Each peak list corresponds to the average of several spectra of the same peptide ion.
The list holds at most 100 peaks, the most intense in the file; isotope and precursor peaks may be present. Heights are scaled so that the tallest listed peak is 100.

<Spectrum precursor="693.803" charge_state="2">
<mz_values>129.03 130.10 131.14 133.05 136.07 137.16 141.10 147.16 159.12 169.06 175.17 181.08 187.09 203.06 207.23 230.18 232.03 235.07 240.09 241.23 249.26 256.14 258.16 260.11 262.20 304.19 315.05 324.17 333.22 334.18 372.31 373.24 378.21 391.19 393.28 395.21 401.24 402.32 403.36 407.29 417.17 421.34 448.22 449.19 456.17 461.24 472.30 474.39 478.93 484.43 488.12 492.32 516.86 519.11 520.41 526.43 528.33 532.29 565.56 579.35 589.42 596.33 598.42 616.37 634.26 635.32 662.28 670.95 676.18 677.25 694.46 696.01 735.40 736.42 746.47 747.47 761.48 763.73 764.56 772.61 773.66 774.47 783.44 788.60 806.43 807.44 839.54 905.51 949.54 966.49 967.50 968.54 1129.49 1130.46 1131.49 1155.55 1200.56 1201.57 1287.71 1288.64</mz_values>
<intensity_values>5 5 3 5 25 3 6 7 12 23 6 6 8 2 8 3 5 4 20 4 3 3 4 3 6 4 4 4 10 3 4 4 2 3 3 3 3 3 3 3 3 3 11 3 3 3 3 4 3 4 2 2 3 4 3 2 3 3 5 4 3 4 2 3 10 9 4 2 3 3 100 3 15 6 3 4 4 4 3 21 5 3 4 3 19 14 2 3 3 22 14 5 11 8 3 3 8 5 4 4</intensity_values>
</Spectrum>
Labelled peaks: 147.16 y1+, 262.20 y2+, 333.22 y3+, 448.22 y4+, 634.26 y5+, 735.40 y6+, 806.43 y7+, 966.49 y8+, 1129.49 y9+, 1200.56 y10+, 1287.71 y11+, 187.09 b2+, 258.16 b3+, 421.34 b4+, 130.10 y1-NH3+, 169.06 b2-H2O+, 240.09 b3-H2O+, 230.18 a3+, 393.28 a4+, 136.07 imm Y, 449.19 y4+ iso1, 736.42 y6+ iso1, 967.50 y8+ iso1, 1130.46 y9+ iso1, 1201.57 y10+ iso1, 1288.64 y11+ iso1
Candidate: VSAYC(+57.02)ATWDADK - 99%
Modifications: carbamidomethylation on C5
Formula: C60H87N15O21S
Calculated monoisotopic mass: 1385.5922 Da
Matched intensity: 39%
Backbone bonds with an ion: 11 of 11
Residues the ladder does not order: none

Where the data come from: Sample from Zea mays. Fragmentation type: HCD. Expect fragment mass errors of up to 0.5 m/z.